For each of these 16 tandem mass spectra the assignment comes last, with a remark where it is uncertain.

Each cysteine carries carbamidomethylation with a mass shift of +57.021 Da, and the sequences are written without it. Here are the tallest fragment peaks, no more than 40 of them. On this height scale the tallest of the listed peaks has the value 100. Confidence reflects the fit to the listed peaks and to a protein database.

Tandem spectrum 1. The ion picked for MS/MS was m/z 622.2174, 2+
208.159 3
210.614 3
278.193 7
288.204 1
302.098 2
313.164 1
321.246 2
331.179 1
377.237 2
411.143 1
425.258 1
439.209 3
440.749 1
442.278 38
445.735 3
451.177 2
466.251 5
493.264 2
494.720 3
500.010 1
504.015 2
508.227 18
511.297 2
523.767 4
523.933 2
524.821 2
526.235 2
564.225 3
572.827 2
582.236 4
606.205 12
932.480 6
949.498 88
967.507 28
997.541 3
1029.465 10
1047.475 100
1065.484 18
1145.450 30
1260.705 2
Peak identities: y2 = 288.20, b3-H3PO4 = 313.16, b3 = 411.14, y4-NH3 = 425.26, y4 = 442.28, y5-H3PO4 = 511.30
Candidate peptides:
#1 S(+79.97)RSGS(+79.97)S(+79.97)PGLR 45%
#2 SRS(+79.97)GS(+79.97)S(+79.97)PGLR 25%
#3 S(+79.97)RS(+79.97)GSS(+79.97)PGLR 5%
Observed mass: 1242.420 Da

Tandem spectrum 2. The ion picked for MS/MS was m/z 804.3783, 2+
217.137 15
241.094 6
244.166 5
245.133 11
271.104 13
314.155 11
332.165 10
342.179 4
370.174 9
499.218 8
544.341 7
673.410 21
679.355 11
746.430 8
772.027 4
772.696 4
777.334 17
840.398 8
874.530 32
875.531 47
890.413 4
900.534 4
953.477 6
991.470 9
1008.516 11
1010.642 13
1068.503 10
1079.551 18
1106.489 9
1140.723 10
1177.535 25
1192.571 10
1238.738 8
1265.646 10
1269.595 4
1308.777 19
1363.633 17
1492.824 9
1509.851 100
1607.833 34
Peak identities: a2 = 217.14, y2 = 244.17, b2 = 245.13, b3-H2O = 314.16, b3 = 332.17, y7-H3PO4 = 679.36, y7 = 777.33, y8 = 890.41, y9 = 991.47, y10-H3PO4 = 1008.52, y11-H3PO4 = 1079.55, y10 = 1106.49, y11 = 1177.54, y13-H3PO4 = 1265.65, y13 = 1363.63
Candidate peptides:
#1 LMSVADTLGTAHS(+79.97)PK 95%
#2 LMSVADTLGT(+79.97)AHSPK 5%
Mods: phosphorylation on S13
Observed mass: 1606.742 Da
Residues the ladder does not order: L1-M2, G9-S13, P14-K15

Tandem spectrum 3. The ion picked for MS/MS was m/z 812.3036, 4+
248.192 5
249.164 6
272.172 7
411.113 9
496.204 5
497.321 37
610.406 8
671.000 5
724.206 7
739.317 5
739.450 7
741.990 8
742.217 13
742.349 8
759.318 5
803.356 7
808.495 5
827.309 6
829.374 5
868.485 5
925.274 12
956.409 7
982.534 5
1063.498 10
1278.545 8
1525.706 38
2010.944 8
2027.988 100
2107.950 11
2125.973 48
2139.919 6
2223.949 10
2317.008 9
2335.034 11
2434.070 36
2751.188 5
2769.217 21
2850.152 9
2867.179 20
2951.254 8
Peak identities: y4++ = 249.16, y2 = 272.17, y4 = 497.32, y5 = 610.41, y6 = 739.45, y18+++ = 741.99, y7 = 868.49, b8-H3PO4 = 925.27, y8 = 982.53, y18-H3PO4++ = 1063.50, y18-H3PO4 = 2125.97, y18 = 2223.95
Candidate peptides:
#1 IS(+79.97)DSES(+79.97)EDPPRNQAS(+79.97)DS(+79.97)ENEELPKPR 30%
#2 IS(+79.97)DS(+79.97)ESEDPPRNQAS(+79.97)DS(+79.97)ENEELPKPR 30%
#3 ISDS(+79.97)ES(+79.97)EDPPRNQAS(+79.97)DS(+79.97)ENEELPKPR 25%
Observed mass: 3245.185 Da

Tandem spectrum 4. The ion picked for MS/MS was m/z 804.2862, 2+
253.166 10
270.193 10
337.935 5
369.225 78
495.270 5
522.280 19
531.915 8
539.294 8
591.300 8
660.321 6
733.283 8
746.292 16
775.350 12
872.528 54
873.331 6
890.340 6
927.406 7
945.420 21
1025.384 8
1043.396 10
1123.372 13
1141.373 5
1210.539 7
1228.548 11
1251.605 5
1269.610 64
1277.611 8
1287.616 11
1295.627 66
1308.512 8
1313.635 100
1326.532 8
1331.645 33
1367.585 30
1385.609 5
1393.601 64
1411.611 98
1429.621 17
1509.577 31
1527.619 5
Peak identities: b2-NH3 = 253.17, b2 = 270.19, y3 = 369.23, b4 = 522.28, y5-H3PO4 = 539.29, b5-H3PO4 = 591.30, b7-H3PO4 = 873.33, b9-H3PO4 = 1141.37
Candidate peptides:
#1 IRHDS(+79.97)S(+79.97)DTS(+79.97)PPR 85%
#2 IRHDS(+79.97)S(+79.97)DT(+79.97)SPPR 5%
Mods: phosphorylation on S5, phosphorylation on S6 and phosphorylation on S9
Observed mass: 1606.558 Da
Residues the ladder does not order: I1-R2, H3-D4, S5-S9, P10-R12

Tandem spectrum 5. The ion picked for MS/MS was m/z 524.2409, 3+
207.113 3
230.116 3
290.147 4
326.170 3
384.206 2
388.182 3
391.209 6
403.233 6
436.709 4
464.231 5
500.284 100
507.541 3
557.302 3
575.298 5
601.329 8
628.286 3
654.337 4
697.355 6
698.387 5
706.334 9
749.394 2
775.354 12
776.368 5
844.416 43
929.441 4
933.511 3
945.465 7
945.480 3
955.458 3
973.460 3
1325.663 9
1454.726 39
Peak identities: a2 = 207.11, y2 = 290.15, internal PLD = 326.17, y7-H3PO4++ = 384.21, b7-H3PO4++ = 388.18, b3 = 391.21, y3 = 403.23, b8-H3PO4++ = 436.71, y4 = 500.28, b5 = 575.30, y5 = 601.33, y6 = 698.39, b6 = 706.33, b7-H3PO4 = 775.35, b9-H3PO4 = 973.46, y12-H3PO4 = 1325.66
Candidate peptides:
#1 FSRPSMS(+79.97)PTPLDR 99%
Mods: phosphorylation on S7
Observed mass: 1569.701 Da
Residues the ladder does not order: F1-R3, P4-S5, D12-R13

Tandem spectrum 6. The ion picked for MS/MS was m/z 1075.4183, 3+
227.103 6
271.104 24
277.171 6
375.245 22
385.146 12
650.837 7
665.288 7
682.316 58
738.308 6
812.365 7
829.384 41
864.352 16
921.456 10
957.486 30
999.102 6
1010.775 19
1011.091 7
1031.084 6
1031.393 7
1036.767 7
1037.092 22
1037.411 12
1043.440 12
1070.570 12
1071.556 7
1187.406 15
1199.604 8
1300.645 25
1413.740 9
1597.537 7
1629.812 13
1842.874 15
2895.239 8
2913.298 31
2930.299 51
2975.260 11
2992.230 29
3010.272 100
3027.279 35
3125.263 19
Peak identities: y2 = 271.10, y3 = 385.15, y11++ = 650.84, y6-NH3 = 665.29, y6 = 682.32, b6 = 738.31, y7-NH3 = 812.37, y7 = 829.38, b8-H3PO4 = 864.35, y16++ = 921.46, y8 = 957.49, y9 = 1070.57, y10 = 1199.60, y11 = 1300.65, y12 = 1413.74, y14 = 1629.81
Candidate peptides:
#1 DTYSDRS(+79.97)GSS(+79.97)S(+79.97)PDSEITELKFPSINHD 30%
#2 DTYSDRS(+79.97)GS(+79.97)SS(+79.97)PDSEITELKFPSINHD 30%
#3 DTYSDRSGS(+79.97)S(+79.97)S(+79.97)PDSEITELKFPSINHD 10%
#4 DTYSDRS(+79.97)GS(+79.97)S(+79.97)SPDSEITELKFPSINHD 10%
Observed mass: 3223.233 Da

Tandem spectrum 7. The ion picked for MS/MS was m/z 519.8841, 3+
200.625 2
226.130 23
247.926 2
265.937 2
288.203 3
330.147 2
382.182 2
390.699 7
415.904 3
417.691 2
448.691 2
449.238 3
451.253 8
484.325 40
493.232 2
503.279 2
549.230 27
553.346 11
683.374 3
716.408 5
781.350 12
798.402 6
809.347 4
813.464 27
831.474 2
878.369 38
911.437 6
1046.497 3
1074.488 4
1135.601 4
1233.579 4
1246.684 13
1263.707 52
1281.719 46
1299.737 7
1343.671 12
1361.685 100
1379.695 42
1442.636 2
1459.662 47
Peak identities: b2-H3PO4 = 226.13, y2 = 288.20, y4 = 484.33, b4-H3PO4 = 549.23, y5-H3PO4 = 553.35, y6-H3PO4 = 716.41, b6-H3PO4 = 809.35, y7-H3PO4 = 813.46, y7 = 911.44
Candidate peptides:
#1 RS(+79.97)RS(+79.97)PYS(+79.97)PVLR 85%
Mods: phosphorylation on S2, phosphorylation on S4 and phosphorylation on S7
Observed mass: 1556.630 Da
Residues the ladder does not order: R1-S4, P5-S7, P8-V9, L10-R11

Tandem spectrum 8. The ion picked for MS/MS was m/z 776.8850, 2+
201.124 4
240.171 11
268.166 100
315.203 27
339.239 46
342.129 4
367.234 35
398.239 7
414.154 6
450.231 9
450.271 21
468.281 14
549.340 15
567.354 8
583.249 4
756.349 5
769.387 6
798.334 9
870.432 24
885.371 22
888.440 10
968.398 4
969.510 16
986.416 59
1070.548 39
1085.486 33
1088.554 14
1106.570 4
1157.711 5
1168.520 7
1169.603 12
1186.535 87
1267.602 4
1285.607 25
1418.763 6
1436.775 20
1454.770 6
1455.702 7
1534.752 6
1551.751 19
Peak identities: y2-NH3 = 201.12, a3 = 240.17, b3 = 268.17, y3 = 315.20, a4 = 339.24, b4 = 367.23, y4-H3PO4 = 398.24, b5-H2O = 450.27, b5 = 468.28, b6-H2O = 549.34, b6 = 567.35, y5 = 583.25, y7 = 798.33, y8 = 885.37, y9-H3PO4 = 888.44, y9 = 986.42, y10 = 1085.49, y11-H3PO4 = 1088.55, y11-H2O = 1168.52, y11 = 1186.54, y12-H2O = 1267.60, y12 = 1285.61, y14 = 1455.70
Candidate peptides:
#1 PGLVTVTSSQST(+79.97)PAK 90%
#2 PGLVTVTSSQS(+79.97)TPAK 10%
Mods: phosphorylation on T12
Observed mass: 1551.755 Da
Residues the ladder does not order: G2-L3, S9-Q10, S11-T12, P13-K15

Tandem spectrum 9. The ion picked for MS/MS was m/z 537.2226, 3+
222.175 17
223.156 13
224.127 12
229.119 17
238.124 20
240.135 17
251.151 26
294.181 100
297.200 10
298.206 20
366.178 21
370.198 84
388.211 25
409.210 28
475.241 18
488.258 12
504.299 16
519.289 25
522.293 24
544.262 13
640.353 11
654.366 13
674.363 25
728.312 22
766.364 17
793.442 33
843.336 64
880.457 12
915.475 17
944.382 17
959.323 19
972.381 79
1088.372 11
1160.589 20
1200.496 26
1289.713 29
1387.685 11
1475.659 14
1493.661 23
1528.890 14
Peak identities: a2 = 223.16, b4-H2O++ = 229.12, b4++ = 238.12, b2 = 251.15, y2 = 294.18, b3-H2O = 370.20, b3 = 388.21, y3 = 409.21, b4 = 475.24, y4 = 522.29, b5-H2O = 544.26, y6 = 766.36, b8 = 959.32, b9 = 1088.37
Candidate peptides:
#1 HIHSSS(+79.97)DDEIDFK 50%
#2 HIHSS(+79.97)SDDEIDFK 45%
#3 HIHS(+79.97)SSDDEIDFK 5%
Observed mass: 1608.646 Da

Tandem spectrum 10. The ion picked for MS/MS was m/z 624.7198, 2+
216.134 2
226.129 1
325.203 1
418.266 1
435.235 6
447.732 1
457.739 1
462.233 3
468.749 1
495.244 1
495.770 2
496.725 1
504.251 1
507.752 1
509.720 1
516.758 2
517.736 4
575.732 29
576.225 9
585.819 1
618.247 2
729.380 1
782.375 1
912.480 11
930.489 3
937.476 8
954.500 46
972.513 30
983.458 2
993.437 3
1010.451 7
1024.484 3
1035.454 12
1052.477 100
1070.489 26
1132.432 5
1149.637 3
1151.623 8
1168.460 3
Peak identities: b2-H3PO4 = 226.13, y3 = 435.24, y4-H3PO4 = 504.25, precursor-H3PO4++ = 575.73, y7-H3PO4 = 983.46
Candidate peptides:
#1 S(+79.97)RS(+79.97)RS(+79.97)PYR 90%
Mods: phosphorylation on S1, phosphorylation on S3 and phosphorylation on S5
Observed mass: 1247.425 Da
Residues the ladder does not order: S1-S5, P6-R8

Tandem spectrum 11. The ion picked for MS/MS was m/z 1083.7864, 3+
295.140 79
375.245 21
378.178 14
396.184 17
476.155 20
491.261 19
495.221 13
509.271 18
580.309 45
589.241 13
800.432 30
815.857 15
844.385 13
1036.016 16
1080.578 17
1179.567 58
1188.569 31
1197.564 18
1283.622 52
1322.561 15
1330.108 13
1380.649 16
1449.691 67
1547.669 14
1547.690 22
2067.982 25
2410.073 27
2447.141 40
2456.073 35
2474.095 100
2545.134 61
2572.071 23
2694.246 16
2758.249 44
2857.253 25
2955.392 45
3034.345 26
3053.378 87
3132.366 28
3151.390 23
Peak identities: b3-H3PO4 = 295.14, b4-H3PO4 = 396.18, b4-H2O = 476.16, b5-H3PO4 = 509.27, b6-H3PO4 = 580.31, b5-H2O = 589.24, y7 = 800.43, y15-H3PO4++ = 815.86, y12 = 1283.62, y14-H3PO4 = 1449.69, y14 = 1547.67, y23-H3PO4 = 2474.10, y24-H3PO4 = 2545.13, y23 = 2572.07, y26 = 2857.25
Candidate peptides:
#1 S(+79.97)PQTLAPVGEDAM(+15.99)KT(+79.97)PS(+79.97)PAAEDAREPEAK 85%
Mods: phosphorylation on S1, oxidation on M13, phosphorylation on T15 and phosphorylation on S17
Observed mass: 3248.337 Da
Residues the ladder does not order: S1-Q3, T4-A6, P7-T15, P16-S17, P18-D22, A23-K29

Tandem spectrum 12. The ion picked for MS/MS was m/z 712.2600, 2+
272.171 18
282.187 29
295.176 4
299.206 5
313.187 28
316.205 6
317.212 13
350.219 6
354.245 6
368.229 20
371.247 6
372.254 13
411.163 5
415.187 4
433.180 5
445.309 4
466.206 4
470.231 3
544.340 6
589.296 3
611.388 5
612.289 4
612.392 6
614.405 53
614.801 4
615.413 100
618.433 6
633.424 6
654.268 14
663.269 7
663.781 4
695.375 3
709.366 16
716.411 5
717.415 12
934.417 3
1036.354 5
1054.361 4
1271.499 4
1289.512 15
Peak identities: y2 = 272.17, precursor-H3PO4++ = 663.27, b10-H3PO4 = 1054.36
Candidate peptides:
#1 EEDEGHSNSS(+79.97)PR 35%
Observed mass: 1422.505 Da

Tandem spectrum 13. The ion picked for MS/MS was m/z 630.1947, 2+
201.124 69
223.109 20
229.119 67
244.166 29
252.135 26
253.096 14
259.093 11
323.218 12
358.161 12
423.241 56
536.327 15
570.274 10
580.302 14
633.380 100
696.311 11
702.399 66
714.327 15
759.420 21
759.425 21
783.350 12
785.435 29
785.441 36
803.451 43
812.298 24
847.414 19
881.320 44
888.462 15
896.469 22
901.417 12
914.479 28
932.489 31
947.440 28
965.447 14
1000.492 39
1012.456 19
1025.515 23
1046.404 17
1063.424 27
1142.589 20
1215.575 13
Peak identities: y2 = 244.17, a2 = 253.10, y5-H3PO4 = 570.27, y7-H3PO4 = 714.33, y7 = 812.30, y8-H3PO4 = 881.32
Candidate peptides:
#1 S(+79.97)LS(+79.97)GSS(+79.97)PCPK 55%
Observed mass: 1258.375 Da

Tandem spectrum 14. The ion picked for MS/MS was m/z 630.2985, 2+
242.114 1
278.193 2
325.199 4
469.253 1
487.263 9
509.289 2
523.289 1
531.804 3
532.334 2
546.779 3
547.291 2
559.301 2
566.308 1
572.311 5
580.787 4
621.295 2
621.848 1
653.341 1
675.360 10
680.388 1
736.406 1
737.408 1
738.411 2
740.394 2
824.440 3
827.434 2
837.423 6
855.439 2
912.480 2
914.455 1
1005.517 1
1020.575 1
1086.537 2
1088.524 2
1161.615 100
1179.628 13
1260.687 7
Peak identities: b3 = 325.20, y5-H2O = 469.25, y5 = 487.26, b5 = 509.29, precursor-H2O++ = 621.30, y7-H3PO4 = 653.34, b7-H3PO4 = 675.36, y9-H3PO4 = 837.42
Candidate peptides:
#1 PARPSPS(+79.97)PTGGR 80%
Observed mass: 1258.582 Da

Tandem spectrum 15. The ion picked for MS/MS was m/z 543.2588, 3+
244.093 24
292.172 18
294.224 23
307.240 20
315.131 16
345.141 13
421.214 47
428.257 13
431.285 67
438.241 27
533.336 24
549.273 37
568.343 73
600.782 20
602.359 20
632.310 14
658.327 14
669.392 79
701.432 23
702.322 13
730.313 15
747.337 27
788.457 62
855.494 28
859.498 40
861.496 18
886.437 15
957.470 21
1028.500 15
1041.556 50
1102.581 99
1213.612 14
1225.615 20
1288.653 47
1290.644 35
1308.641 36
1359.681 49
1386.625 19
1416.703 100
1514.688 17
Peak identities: y7 = 701.43, y8 = 788.46, y9 = 859.50
Candidate peptides:
#1 SS(+79.97)PETWASSISVPAK selected as M+1 25%
#2 S(+79.97)SPETWASSISVPAK selected as M+1 5%
Observed mass: 1626.755 Da (M+1 peak)

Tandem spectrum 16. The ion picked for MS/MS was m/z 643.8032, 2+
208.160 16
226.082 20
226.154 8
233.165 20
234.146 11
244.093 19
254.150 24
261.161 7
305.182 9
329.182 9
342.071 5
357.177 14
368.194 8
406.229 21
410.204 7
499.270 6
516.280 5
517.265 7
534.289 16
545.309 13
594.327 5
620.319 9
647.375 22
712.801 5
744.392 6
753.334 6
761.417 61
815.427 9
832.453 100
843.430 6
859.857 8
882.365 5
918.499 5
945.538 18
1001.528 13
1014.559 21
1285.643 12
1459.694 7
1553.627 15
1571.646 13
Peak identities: y2 = 234.15, b3-H3PO4 = 244.09, y3 = 305.18, b3 = 342.07, b4-H3PO4 = 357.18, y4 = 406.23, y5-H2O = 516.28, y5-NH3 = 517.27, y5 = 534.29, y6 = 647.38, y7-NH3 = 744.39, y7 = 761.42, y8-NH3 = 815.43, y8 = 832.45, y9 = 945.54, y10-H3PO4 = 1014.56
Candidate peptides:
#1 SSS(+79.97)IANLQTASK 55%
#2 SS(+79.97)SIANLQTASK 30%
#3 S(+79.97)SSIANLQTASK 10%
Observed mass: 1285.592 Da

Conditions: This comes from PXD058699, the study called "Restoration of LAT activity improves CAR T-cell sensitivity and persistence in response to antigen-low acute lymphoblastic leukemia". The sample derives from Homo sapiens. The study asks why CD22BBz CAR T-cells respond poorly to antigen-low leukemia, using SILAC phosphoproteomics. CD22BBz CAR Jurkat cells were co-incubated for 15 minutes with NALM6 cells expressing wild-type or low CD22. Heavy and light CAR-Jurkat cells were mixed per replicate, with label-flip in two of four replicates. The protease used was trypsin. Spectra from Q Exactive HF-X. Fragment m/z values are singly charged equivalents where a charge could be assigned, and as recorded otherwise.